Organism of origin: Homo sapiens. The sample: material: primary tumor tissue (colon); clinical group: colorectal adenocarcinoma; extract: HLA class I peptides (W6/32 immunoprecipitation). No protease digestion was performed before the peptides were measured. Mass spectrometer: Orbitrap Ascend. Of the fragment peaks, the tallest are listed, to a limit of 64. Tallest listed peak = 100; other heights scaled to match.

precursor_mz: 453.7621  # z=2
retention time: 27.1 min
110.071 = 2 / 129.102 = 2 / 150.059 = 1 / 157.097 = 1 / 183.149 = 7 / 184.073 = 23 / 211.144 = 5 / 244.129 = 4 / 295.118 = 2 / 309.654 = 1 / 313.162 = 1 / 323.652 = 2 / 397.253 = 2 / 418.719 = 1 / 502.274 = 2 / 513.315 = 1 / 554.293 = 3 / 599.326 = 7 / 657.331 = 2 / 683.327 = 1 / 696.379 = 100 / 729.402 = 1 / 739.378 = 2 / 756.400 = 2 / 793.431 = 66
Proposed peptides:
  LPPPQRAAG [65%]
  IPPPRGNGV [25%]
Matched peaks (first sequence): 502.274 = y5, 599.326 = y6, 696.379 = y7, 793.431 = y8, 211.144 = b2, 183.149 = a2